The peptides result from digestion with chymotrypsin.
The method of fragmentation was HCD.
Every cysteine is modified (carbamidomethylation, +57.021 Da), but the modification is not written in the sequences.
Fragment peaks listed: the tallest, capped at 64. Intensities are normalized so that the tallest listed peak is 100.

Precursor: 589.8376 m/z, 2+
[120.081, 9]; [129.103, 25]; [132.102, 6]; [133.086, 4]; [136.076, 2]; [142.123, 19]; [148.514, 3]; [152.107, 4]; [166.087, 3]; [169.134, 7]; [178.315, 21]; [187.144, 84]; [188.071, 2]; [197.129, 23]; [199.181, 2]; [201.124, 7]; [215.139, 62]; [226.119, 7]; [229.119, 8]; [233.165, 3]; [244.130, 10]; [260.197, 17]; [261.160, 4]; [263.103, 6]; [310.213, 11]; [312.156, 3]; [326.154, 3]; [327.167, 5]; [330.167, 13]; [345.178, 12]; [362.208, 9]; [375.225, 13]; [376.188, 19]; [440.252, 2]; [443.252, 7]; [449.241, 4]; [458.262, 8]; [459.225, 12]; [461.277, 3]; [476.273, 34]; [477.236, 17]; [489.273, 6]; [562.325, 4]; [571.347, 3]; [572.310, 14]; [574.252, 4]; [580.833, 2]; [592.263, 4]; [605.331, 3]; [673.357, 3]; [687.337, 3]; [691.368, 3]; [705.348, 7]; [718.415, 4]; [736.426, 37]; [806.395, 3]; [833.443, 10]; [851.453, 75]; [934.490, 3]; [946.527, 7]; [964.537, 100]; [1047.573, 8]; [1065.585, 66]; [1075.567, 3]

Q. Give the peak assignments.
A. 132.102 -> y1 +L | 260.197 -> y2 +K | 375.225 -> y3 +D | 476.273 -> y4 +T | 736.426 -> y6 +FL | 851.453 -> y7 +D | 964.537 -> y8 +I | 1065.585 -> y9 +T | 215.139 -> b2 +IT | 443.252 -> b4 +ID | 1047.573 -> b9 | 458.262 -> y4-H2O | 571.347 -> y5-H2O | 718.415 -> y6-H2O | 833.443 -> y7-H2O | 946.527 -> y8-H2O | 197.129 -> b2-H2O | 310.213 -> b3-H2O | 572.310 -> b5-H2O | 187.144 -> a2 | 580.833 -> prec-H2O++ | 201.124 -> internal ID-CO | 229.119 -> internal ID | 233.165 -> internal FL-CO | 244.130 -> internal DK | 261.160 -> internal FL | 263.103 -> internal DF | 312.156 -> internal TID-H2O | 327.167 -> internal TDK-H2O | 330.167 -> internal TID | 345.178 -> internal TDK | 362.208 -> internal FLT | 376.188 -> internal IDF | 477.236 -> internal TIDF | 489.273 -> internal IDFL | 120.081 -> imm(F)

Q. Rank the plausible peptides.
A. ITIDFLTDKL (confidence 0.99)

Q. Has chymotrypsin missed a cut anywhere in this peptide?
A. 2, on the C-terminal side of F5 and L6.

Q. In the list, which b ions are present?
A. b2, b4 and b9.

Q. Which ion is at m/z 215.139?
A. The peak at m/z 215.139 is assigned to b2, which represents the first 2 residues (IT), charge 1+.